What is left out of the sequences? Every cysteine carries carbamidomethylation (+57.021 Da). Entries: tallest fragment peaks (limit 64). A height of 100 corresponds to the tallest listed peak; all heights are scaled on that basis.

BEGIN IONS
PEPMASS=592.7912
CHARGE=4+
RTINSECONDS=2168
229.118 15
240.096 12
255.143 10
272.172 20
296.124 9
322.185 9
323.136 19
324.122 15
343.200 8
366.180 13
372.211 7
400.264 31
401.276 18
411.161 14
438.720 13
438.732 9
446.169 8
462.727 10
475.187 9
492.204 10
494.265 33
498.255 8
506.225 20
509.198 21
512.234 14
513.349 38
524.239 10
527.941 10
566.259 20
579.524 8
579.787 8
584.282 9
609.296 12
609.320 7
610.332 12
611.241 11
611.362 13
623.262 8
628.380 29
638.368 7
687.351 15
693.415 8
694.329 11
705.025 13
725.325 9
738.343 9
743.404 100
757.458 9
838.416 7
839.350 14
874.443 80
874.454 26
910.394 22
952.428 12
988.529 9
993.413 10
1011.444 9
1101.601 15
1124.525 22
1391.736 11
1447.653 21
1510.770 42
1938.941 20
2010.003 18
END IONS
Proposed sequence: EQTADLEAHGTDIIMDDIKPR, 99%
PTMs: none
Precursor error: -0.8 ppm
Intensity explained: 48%
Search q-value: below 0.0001
Source protein: HATPase superfamily protein (CCNA_01083, A0A0H3C7A1)
Observed mass: 2367.136 Da
Order taken from the database: E1-T3, D5-E7, G10-I13, P20-R21
Matched peaks: 272.172 y2; 400.264 y3; 513.349 y4; 628.380 y5; 743.404 y6; 372.211 y6++; 874.443 y7; 494.265 y8++; 687.351 y12++; 1510.770 y13; 527.941 y14+++; 1938.941 y17; 2010.003 y18; 255.143 y2-NH3; 611.362 y5-NH3; 240.096 b2-H2O; 229.118 internal DL; 411.161 internal HGTD; 475.187 internal IMDD

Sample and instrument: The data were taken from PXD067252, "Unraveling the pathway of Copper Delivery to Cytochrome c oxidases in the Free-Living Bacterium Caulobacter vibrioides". Species: Caulobacter vibrioides NA1000. Sample details: strain: NA1000; material: whole cells. Digestion enzyme: trypsin. Analysis was carried out on timsTOF Pro.